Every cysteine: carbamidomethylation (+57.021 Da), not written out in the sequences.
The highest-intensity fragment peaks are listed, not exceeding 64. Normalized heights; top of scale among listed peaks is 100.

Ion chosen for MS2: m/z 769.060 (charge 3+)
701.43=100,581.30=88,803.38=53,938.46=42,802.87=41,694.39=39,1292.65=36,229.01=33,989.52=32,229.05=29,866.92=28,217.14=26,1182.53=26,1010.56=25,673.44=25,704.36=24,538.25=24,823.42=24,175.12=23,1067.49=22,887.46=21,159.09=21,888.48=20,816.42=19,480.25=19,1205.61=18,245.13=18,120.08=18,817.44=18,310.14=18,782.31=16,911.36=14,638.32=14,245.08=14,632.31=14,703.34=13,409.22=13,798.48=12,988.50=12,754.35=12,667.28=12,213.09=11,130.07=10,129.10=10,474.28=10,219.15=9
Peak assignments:
y1 +R	175.12
y3 +SF	409.22
y4 +A	480.25
y5 +T	581.30
y6 +I	694.39
y7 +E	823.42
y8 +D	938.46
y9 +E	1067.49
y10 +D	1182.53
y13^2+ +PDI	754.35
y14^2+ +P	802.87
b7	701.43
b8 +P	798.48
b10 +PD	1010.56
a7	673.44
internal-PD	213.09
internal-PPD	310.14
internal-PPDID	538.25
imm(F)	120.08
y14^2+ 13C	803.38
Match: KVFVGGLPPDIDEDEITASFR
Chance of being right: 99%
Next best: none close
Intensity explained: 56%
Bonds covered: 12 of 20
Observed mass: 2304.158 Da
Order not fixed by the main ion series: K1-L7, P9-D10, S19-F20

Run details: The origin of the sample is Homo sapiens. Experimental condition: material: frontal cortex; clinical group: Alzheimer's disease. The digesting enzyme was trypsin. Instrument = Orbitrap Eclipse; fragmentation = HCD.